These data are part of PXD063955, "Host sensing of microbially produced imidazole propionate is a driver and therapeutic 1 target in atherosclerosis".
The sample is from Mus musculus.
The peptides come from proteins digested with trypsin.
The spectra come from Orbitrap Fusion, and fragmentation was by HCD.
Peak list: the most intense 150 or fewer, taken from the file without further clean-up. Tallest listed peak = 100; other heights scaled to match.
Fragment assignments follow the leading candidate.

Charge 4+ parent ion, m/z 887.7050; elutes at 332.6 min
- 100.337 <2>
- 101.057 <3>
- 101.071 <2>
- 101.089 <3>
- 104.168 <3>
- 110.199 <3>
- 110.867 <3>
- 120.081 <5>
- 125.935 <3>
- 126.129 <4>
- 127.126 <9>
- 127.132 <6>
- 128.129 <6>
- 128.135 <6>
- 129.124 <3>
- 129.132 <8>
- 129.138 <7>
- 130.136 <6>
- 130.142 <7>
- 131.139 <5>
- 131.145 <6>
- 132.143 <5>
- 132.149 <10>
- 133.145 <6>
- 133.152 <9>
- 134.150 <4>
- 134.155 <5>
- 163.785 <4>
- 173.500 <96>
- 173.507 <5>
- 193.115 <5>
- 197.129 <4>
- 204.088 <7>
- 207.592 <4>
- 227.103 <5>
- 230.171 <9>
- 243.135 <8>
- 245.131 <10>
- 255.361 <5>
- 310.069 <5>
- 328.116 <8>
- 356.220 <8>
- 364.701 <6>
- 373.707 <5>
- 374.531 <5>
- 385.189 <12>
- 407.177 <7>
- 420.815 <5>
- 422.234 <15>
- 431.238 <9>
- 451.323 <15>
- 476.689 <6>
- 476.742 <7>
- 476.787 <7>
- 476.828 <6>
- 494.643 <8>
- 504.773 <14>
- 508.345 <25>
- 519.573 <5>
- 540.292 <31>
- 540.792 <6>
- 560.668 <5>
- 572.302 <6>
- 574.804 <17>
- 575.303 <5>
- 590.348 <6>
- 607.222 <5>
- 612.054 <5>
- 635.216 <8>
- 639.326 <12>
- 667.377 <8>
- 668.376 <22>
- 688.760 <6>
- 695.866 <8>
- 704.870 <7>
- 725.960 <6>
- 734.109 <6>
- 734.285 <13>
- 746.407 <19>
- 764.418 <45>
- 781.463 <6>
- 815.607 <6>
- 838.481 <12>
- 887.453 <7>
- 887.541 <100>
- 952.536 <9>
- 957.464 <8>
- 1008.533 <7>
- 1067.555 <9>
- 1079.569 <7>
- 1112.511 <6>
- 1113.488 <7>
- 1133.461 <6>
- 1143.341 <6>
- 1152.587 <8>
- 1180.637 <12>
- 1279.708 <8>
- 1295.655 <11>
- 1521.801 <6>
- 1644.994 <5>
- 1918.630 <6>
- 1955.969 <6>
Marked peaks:
ion	m/z
y1 +K[TMTpro]	451.323
y2 +G	508.345
y3 +C[Carbamidomethyl]	668.376
y4 +L	781.463
y5 +G	838.481
y6 +N	952.536
y7 +D	1067.555
y8 +L	1180.637
y9 +V	1279.708
y14 2+	957.464
b3 +[TMTpro]-VAD	590.348
b5 +SS	764.418
b7 +PF	1008.533
b8 +A	1079.569
b10 +SE	1295.655
b5-H2O	746.407
internal PDD	328.116
internal ELL	356.220
internal C[Carbamidomethyl]FV	407.177
internal PDDC[Carbamidomethyl]F	635.216
internal PDDC[Carbamidomethyl]FV	734.285
imm F	120.081
tag reporter	126.129
tag reporter	127.126
tag reporter	127.132
tag reporter	128.129
tag reporter	128.135
tag reporter	129.132
tag reporter	129.138
tag reporter	130.136
tag reporter	130.142
tag reporter	131.139
tag reporter	131.145
tag reporter	132.143
tag reporter	132.149
tag reporter	133.145
tag reporter	133.152
tag reporter	134.150
tag reporter	134.155
Likeliest peptide: [TMTpro]-VADSSPFASELLIPDDC[Carbamidomethyl]FVLDNGLC[Carbamidomethyl]GK[TMTpro] (0.99)
Error: +1.1 ppm; Matched intensity: 39%; Cleavages seen: 15 of 26; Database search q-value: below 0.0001; Organism: Mus musculus; Measured neutral mass: 3546.791 Da